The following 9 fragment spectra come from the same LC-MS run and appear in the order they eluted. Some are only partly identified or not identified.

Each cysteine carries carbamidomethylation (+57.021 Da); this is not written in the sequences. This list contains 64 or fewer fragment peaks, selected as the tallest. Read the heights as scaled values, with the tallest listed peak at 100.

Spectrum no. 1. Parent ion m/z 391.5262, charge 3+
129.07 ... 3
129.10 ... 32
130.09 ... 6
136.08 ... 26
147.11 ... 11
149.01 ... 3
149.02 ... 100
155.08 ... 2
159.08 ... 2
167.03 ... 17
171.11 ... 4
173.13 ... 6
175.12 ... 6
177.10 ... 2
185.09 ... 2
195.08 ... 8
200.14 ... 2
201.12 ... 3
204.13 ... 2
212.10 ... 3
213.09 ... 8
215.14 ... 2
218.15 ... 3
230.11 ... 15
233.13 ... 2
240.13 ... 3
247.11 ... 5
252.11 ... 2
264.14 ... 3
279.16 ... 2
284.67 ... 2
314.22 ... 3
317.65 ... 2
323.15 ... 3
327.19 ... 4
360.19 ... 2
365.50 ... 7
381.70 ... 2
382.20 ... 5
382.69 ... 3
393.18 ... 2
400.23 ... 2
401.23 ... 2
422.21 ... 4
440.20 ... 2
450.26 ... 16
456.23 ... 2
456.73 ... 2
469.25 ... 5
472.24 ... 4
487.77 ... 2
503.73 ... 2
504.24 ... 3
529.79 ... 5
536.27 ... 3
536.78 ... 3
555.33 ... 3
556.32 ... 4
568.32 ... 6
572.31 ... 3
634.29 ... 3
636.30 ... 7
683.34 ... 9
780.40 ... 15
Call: TQYPDVNHAK, 0.99
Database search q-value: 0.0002; Taxon: Cricetulus griseus; Observed mass: 1171.557 Da; Specificity: one end was not made by the enzyme; Residues whose order the peaks leave open: N7-H8
Peak assignments: 129.10 y1-H2O, 130.09 y1-NH3, 136.08 imm Y, 147.11 y1, 200.14 y2-H2O, 201.12 y2-NH3, 212.10 b2-H2O, 213.09 b2-NH3, 218.15 y2, 230.11 b2, 284.67 y5++, 323.15 NHA internal, 381.70 y7-H2O++, 382.20 y7-NH3++, 393.18 b3, 422.21 VNHA internal, 469.25 y4, 472.24 y8++, 536.27 y9++, 568.32 y5, 634.29 PDVNHA internal, 683.34 y6, 780.40 y7

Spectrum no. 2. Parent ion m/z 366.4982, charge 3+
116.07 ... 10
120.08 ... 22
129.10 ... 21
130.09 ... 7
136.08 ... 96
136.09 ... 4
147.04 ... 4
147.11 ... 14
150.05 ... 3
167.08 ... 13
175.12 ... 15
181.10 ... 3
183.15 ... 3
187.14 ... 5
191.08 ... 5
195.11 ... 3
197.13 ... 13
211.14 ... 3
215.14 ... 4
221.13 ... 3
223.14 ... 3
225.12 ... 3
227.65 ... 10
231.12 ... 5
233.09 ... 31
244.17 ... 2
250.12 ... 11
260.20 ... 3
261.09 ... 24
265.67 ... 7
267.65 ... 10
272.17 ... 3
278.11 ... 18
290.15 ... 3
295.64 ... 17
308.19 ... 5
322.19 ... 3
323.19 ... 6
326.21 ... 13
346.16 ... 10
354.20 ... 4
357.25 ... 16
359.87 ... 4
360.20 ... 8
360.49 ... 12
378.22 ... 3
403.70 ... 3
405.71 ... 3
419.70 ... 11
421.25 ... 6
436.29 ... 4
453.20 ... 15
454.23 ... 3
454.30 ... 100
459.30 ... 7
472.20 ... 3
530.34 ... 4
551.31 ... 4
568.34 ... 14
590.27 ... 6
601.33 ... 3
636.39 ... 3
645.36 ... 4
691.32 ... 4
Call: QMFTHYDR, 0.95
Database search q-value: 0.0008; Observed mass: 1096.473 Da; Specificity: one end was not made by the enzyme; Residues whose order the peaks leave open: Q1-M2
Peak assignments: 120.08 imm F, 136.08 imm Y, 175.12 y1, 290.15 y2, 295.64 y4++, 346.16 y5++, 360.49 precursor-H2O+++, 419.70 y6++, 453.20 y3, 590.27 y4, 691.32 y5

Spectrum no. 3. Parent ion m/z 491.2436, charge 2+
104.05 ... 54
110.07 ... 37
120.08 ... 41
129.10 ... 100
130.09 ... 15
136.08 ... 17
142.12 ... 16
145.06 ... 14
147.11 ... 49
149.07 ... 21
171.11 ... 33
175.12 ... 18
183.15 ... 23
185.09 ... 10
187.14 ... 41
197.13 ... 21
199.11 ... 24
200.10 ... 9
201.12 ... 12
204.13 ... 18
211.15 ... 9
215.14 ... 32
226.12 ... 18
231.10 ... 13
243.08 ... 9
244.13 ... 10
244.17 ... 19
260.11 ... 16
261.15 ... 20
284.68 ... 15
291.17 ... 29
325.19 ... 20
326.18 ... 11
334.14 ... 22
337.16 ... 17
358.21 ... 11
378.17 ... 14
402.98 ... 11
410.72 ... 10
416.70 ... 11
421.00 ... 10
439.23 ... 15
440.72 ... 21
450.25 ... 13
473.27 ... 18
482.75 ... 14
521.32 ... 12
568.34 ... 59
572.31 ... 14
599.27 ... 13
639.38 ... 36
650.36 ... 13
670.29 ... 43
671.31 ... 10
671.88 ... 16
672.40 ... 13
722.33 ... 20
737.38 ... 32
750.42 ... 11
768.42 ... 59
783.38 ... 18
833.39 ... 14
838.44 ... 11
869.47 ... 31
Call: TPIAAGHPSM, 0.75; else other, 0.25
Observed mass: 980.473 Da
Peak assignments: 104.05 imm M, 110.07 imm H, 171.11 a2, 199.11 b2, 334.14 y3, 440.72 y9++, 670.29 y7, 783.38 y8

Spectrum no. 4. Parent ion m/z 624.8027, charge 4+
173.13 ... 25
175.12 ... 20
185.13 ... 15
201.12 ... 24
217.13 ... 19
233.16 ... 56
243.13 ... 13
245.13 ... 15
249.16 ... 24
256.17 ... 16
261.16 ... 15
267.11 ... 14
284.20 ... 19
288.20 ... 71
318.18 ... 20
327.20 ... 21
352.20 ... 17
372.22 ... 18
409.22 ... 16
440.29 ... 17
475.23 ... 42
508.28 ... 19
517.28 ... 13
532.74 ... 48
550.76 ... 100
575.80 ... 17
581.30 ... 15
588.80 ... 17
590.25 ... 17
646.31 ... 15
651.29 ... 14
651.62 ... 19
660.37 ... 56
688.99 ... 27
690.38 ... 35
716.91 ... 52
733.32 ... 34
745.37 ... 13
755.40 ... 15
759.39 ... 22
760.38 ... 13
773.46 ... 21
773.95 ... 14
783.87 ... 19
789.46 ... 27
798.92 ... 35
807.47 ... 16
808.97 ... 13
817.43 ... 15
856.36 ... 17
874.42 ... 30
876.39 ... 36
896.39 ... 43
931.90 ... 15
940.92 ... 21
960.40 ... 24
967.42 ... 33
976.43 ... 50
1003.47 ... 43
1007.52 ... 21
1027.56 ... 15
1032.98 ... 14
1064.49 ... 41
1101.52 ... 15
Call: IFGIIAEGEMHEAIKHEDPCAK selected as M+1, 0.90
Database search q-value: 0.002; Observed mass: 2495.182 Da (M+1 peak); Residues whose order the peaks leave open: I1-F2, G8-K15, H16-E17, P19-K22
Peak assignments: 201.12 y2-NH3, 233.16 a2, 261.16 b2, 284.20 GII internal, 318.18 b3, 475.23 y4, 508.28 IKHE internal, 590.25 y5, 651.29 y17+++, 651.62 y17+++ isotope, 688.99 y18+++, 856.36 y7, 876.39 y15++, 931.90 y16-H2O++, 940.92 y16++, 967.42 y8-NH3, 976.43 y17++, 1032.98 y18++

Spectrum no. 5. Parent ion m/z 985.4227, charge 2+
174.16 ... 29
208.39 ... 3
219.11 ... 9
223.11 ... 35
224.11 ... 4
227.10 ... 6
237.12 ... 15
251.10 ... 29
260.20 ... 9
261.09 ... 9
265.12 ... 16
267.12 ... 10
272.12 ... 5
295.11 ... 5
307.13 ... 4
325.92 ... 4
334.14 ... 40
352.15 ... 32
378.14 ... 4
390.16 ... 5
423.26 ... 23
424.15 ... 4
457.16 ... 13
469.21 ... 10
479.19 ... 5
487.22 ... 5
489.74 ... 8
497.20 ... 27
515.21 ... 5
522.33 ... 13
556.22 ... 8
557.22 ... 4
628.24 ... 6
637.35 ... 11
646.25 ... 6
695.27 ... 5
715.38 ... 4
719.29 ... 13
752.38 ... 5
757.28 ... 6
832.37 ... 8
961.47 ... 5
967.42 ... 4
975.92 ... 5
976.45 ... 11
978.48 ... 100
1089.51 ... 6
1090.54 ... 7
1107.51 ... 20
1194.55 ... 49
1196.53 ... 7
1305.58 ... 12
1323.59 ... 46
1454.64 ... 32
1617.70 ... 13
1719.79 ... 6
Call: SYTYMESEPEDDVYLK selected as M+1, 0.99
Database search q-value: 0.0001; Observed mass: 1968.831 Da (M+1 peak); Residues whose order the peaks leave open: S1-Y2, P9-E10, L15-K16
Peak assignments: 223.11 a2, 224.11 a2 isotope, 227.10 EP internal, 237.12 YT-CO internal, 251.10 b2, 260.20 y2, 261.09 ME internal, 265.12 YT internal, 267.12 YM-CO internal, 295.11 YM internal, 334.14 b3-H2O, 352.15 b3, 423.26 y3, 424.15 YME internal, 457.16 PEDD internal, 487.22 a4, 489.74 y8++, 497.20 b4-H2O, 515.21 b4, 522.33 y4, 556.22 PEDDV internal, 628.24 b5-H2O, 637.35 y5, 646.25 b5, 719.29 PEDDVY internal, 752.38 y6, 757.28 b6-H2O, 975.92 precursor-H2O++, 978.48 y8, 1089.51 y9-H2O, 1107.51 y9, 1194.55 y10, 1305.58 y11-H2O, 1323.59 y11, 1454.64 y12, 1617.70 y13

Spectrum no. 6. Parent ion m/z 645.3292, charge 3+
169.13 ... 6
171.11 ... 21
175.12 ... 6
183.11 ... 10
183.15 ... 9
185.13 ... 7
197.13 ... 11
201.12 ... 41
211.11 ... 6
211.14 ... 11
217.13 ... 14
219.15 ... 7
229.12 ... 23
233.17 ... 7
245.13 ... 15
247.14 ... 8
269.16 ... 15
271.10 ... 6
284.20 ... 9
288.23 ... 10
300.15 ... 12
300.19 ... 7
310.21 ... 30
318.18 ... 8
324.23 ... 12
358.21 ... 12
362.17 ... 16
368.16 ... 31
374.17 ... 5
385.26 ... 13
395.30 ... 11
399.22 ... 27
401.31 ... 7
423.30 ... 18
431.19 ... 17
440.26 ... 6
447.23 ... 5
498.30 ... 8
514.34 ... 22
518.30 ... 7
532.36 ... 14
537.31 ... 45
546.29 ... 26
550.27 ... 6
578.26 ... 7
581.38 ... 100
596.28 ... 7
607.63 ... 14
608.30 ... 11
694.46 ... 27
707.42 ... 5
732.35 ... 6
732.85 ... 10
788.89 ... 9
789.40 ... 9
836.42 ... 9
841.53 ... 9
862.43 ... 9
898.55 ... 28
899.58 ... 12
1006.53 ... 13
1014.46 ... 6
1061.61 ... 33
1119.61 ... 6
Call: IPFLLSGTSYKDLMPHD, 0.45; else other, 0.55
Observed mass: 1932.966 Da
Peak assignments: 183.15 a2, 211.14 b2, 271.10 y2, 358.21 b3, 368.16 y3, 607.63 y16+++, 732.35 y13++, 732.85 y13++ isotope, 788.89 y14++, 789.40 y14++ isotope, 862.43 y15++

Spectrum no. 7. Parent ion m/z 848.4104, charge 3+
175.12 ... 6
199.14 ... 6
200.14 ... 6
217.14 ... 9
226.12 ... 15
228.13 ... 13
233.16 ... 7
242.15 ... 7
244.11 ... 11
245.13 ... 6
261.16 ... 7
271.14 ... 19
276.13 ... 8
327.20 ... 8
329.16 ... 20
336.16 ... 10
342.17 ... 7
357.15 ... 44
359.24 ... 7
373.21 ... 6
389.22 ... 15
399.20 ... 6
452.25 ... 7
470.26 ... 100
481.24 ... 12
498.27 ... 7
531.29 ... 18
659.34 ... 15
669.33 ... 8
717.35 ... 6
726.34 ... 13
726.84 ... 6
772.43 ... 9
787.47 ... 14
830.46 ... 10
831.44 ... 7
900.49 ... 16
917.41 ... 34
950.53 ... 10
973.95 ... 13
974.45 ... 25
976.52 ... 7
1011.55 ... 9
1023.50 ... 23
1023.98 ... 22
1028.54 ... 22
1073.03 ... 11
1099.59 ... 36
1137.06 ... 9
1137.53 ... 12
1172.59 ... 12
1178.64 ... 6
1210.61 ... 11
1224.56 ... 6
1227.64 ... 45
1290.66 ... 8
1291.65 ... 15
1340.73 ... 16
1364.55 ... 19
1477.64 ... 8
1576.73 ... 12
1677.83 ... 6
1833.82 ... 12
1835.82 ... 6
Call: GNVQVVIPFLTESYSSSQDPPEK with a sodium ion in place of a proton (+21.982 Da) (unlocalised), 0.40; else other, 0.60
Observed mass: 2542.209 Da
Peak assignments: 271.14 b3, 327.20 VQV internal, 373.21 y3, 399.20 b4, 452.25 y4-H2O, 470.26 y4, 481.24 b5-NH3, 498.27 b5, 917.41 y16++, 973.95 y17++, 974.45 y9, 1023.50 y18++, 1073.03 y19++, 1137.06 y20++, 1224.56 y11, 1833.82 y16

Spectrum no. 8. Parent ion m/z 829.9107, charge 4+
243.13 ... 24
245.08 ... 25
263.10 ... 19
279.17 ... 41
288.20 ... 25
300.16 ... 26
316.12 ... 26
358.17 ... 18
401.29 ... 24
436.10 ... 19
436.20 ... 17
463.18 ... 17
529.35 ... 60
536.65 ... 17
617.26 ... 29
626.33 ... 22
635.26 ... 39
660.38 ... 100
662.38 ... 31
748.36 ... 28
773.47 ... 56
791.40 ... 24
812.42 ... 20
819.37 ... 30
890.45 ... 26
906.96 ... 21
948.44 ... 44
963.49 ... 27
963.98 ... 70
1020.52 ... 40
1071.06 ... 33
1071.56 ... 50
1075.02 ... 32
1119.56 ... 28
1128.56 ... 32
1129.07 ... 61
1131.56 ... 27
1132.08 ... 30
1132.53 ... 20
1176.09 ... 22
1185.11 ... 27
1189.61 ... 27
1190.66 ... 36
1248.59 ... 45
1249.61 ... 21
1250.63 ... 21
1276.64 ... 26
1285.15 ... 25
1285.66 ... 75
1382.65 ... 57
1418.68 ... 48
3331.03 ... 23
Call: no peptide assigned
Observed mass: 3315.614 Da

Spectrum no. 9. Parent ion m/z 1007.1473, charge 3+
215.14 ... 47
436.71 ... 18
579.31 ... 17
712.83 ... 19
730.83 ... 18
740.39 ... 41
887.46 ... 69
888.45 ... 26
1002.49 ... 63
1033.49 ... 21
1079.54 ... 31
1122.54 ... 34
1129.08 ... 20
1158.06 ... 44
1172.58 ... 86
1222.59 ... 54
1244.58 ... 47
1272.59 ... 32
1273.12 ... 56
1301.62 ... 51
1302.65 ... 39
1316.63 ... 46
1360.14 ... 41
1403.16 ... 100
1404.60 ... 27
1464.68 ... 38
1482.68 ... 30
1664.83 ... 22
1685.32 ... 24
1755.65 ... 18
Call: TLSSSTQASIEIDSLYEGIDFYTSITR plus a sodium ion in place of a proton (+21.982 Da), site not determined, 0.40; else other, 0.60
Observed mass: 3018.420 Da
Peak assignments: 215.14 b2, 740.39 y6, 887.46 y7, 1002.49 y8, 1122.54 y19++, 1158.06 y20++, 1172.58 y10, 1222.59 b12-H2O, 1272.59 y22++, 1301.62 y11, 1403.16 y25++, 1464.68 y12, 1664.83 y14

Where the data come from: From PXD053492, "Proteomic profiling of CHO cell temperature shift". The sample under study is from Cricetulus griseus. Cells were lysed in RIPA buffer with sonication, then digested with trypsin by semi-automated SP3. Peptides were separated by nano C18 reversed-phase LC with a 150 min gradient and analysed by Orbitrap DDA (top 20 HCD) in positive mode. Sample conditions: strain: CHO-K1 (monoclonal antibody producing); material: cells; medium: SFM-II; treatment: temperature shift to 31 °C. Proteolysis: trypsin. Mass spectrometer Orbitrap Eclipse, fragmentation HCD.